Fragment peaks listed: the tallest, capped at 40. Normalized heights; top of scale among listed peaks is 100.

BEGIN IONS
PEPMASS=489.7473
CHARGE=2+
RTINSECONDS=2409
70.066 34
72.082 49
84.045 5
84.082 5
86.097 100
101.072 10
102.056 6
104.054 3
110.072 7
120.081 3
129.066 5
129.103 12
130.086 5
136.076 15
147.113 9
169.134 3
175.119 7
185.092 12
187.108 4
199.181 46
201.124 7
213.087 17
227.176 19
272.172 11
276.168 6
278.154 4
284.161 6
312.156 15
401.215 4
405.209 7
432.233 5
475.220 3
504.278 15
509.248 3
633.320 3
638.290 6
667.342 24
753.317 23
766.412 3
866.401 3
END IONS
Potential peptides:
- DPVYVETR (high)
Formula: C43H67N11O15
Calculated mass: 977.4818 Da
Precursor error: -1.8 ppm
Backbone bonds with an ion: 7 of 7
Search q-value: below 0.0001
Source protein: Insulysin (CNAG_07805, J9VJB1)
Location: 925-932
Species: Cryptococcus neoformans
Assigned peaks: immonium P = 70.066, immonium V = 72.082, immonium E-H2O = 84.045, immonium E = 102.056, immonium Y = 136.076, y1 = 175.119, a2 = 185.092, b2 = 213.087, y2 = 276.168, a3 = 284.161, b3 = 312.156, y3 = 405.209, y7^2 = 432.233, b4 = 475.220, y4 = 504.278, y5 = 667.342, y6 = 766.412
Looks chimeric with: ILDENYGR (2+), giving b2 = 227.176, y4 = 509.248, y5 = 638.290, y6 = 753.317, y7 = 866.401

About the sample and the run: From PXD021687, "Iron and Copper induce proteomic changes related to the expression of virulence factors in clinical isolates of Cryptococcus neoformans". This sample is of Cryptococcus neoformans VNI origin. The study asks how combined iron and copper exposure changes the cytoplasmic proteome of two clinical isolates of Cryptococcus neoformans var. grubii VNI with high and low pathogenicity. Each isolate was grown in minimal medium with or without 50 µM iron plus 500 µM copper, in four biological replicates, and the conditions were compared by label-free quantitative proteomics. Experimental condition: strain: clinical isolate 2807 (VNI); material: cytoplasmic protein extract of yeast cells; medium: minimal medium. Proteolytic enzyme: trypsin. Recorded on Q Exactive HF.